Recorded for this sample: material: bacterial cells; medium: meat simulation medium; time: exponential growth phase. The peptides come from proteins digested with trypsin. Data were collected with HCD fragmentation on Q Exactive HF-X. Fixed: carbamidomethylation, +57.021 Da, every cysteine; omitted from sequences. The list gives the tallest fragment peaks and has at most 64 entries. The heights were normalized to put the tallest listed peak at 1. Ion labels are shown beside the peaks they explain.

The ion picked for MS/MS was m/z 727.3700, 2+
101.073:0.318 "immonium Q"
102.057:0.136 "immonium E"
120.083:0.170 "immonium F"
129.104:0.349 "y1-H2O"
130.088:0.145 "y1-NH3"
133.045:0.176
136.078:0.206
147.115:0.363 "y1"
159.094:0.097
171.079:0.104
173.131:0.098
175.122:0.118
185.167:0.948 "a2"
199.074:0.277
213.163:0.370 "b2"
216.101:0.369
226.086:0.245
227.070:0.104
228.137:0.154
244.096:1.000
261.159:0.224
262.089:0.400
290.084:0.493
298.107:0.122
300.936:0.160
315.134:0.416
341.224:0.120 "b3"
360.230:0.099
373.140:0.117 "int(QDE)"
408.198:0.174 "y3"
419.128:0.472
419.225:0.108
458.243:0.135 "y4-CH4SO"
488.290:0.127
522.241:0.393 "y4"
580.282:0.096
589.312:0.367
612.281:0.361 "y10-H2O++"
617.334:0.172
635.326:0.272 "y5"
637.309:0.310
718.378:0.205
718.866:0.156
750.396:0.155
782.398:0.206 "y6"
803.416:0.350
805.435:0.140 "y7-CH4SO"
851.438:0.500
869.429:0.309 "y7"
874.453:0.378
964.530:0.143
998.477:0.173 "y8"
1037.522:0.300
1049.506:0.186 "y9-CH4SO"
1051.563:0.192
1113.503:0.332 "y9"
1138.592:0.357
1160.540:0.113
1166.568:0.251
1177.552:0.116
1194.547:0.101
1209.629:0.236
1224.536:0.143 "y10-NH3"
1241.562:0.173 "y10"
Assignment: LVQDESFLNNM(ox)K
Match probability: 90%
Mods: oxidation on M11
Chemical formula: C62H100N16O22S
Theoretical neutral mass: 1452.6919 Da
Precursor mass error: +23.1 ppm
Bond coverage: 9 of 11
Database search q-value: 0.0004
Protein match: Endolytic murein transglycosylase (mltG, A0A7Z8CXL3)
Protein positions: 179-190
Organism: Carnobacterium divergens
Precursor neutral mass: 1452.725 Da
Order not shown by the fragments: L1-V2, N10-M11
Probably mixed in: CEEYAWEQVNK (2+, m/z 728.32): y2 261.159, b2 290.084, y3 360.230, b3 419.128, y4 488.290, y5 617.334, y6 803.416, y7 874.453, y8 1037.522, y9 1166.568